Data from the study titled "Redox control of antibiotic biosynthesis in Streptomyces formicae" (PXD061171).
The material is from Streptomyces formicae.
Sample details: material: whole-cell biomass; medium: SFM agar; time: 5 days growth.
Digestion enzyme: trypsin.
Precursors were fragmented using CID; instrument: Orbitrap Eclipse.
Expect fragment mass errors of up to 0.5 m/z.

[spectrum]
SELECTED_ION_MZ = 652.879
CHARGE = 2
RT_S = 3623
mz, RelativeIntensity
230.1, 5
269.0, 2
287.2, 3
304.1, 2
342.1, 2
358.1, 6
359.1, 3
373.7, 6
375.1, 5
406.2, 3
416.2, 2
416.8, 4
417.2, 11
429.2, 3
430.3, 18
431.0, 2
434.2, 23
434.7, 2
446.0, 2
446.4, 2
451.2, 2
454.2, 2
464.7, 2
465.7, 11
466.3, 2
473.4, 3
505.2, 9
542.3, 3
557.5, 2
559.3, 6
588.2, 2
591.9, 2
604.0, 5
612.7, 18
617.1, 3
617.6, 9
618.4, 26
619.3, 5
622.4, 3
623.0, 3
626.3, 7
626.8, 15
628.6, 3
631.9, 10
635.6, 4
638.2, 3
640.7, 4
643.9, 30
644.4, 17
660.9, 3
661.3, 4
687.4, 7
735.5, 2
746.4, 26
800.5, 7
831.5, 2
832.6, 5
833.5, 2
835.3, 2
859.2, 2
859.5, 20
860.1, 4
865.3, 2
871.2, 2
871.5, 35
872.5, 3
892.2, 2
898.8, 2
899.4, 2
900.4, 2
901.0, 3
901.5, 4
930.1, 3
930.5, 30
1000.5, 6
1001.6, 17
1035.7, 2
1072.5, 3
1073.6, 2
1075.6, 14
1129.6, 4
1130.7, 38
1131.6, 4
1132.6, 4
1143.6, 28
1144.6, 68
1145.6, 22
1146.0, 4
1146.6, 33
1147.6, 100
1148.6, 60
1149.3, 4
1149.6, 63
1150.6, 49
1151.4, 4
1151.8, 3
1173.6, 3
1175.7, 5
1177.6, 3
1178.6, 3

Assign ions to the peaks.
y2 = 304.1, y3 = 375.1, y5 = 559.3, y6 = 687.4, y7 = 800.5, y8 = 871.5, b1 = 434.2, b2 = 505.2, b3 = 618.4, b4 = 746.4, b5 = 859.5, b6 = 930.5, b7 = 1001.6, b8 = 1130.7, y2-NH3 = 287.2, y4-NH3 = 429.2, y5-NH3 = 542.3, a1 = 406.2, a5 = 831.5, parent-H2O^2 = 643.9, b3 isotope = 619.3, y8 isotope = 872.5, b8 isotope = 1131.6

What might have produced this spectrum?
(tmtpro)-EALQLAAER, probability 99%

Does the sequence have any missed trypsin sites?
No missed cleavages.

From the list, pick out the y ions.
y2, y3, y5, y6, y7 and y8.